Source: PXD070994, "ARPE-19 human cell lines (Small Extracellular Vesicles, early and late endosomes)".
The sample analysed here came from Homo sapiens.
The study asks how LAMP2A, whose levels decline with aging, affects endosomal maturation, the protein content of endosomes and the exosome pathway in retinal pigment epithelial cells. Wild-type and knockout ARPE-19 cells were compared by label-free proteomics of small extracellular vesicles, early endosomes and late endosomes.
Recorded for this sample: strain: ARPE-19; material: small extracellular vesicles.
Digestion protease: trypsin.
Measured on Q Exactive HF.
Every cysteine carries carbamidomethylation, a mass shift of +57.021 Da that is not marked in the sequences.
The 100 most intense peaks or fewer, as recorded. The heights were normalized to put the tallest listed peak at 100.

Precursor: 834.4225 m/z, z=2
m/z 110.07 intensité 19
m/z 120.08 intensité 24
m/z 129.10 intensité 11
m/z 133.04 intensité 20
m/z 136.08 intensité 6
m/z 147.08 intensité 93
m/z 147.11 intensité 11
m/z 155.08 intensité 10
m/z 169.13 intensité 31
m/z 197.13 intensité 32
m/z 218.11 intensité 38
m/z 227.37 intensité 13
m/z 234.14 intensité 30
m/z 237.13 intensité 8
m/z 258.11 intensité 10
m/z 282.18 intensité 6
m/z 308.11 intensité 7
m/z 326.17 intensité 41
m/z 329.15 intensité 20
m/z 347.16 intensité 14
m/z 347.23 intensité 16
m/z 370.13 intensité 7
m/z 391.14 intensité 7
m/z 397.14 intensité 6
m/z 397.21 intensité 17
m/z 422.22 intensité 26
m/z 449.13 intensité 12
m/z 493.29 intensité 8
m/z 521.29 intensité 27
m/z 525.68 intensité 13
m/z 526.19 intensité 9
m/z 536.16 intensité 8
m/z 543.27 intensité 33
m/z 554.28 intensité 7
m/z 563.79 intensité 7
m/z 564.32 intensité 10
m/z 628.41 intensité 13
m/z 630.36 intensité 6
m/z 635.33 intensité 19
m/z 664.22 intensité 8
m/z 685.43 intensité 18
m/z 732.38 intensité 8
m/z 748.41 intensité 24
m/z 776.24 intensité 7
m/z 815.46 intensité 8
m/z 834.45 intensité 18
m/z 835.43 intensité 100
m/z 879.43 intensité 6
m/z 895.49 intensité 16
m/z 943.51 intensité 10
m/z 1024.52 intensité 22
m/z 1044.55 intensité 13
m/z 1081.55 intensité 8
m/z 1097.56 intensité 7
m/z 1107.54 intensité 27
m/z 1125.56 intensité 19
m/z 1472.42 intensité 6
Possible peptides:
1. NAVHVNLFETPVEAQ (confidence 99%)
Modified residues: none; Formula: C74H114N20O24; Intensity explained: 55%; Observed mass: 1666.830 Da; Specificity: one end was not made by the enzyme
Peak assignments: 147.08 y_1, 218.11 y_2, 347.16 y_3, 543.27 y_5, 422.22 b_4, 521.29 b_5, 635.33 b_6, 748.41 b_7, 895.49 b_8, 1024.52 b_9, 1125.56 b_10, 329.15 y_3-H2O, 1107.54 b_10-H2O, 554.28 b_10-H2O 2+, 493.29 a_5, 169.13 PV-CO internal, 197.13 PV internal, 237.13 VH internal, 326.17 PVE internal, 397.21 PVEA internal, 110.07 H immonium, 120.08 F immonium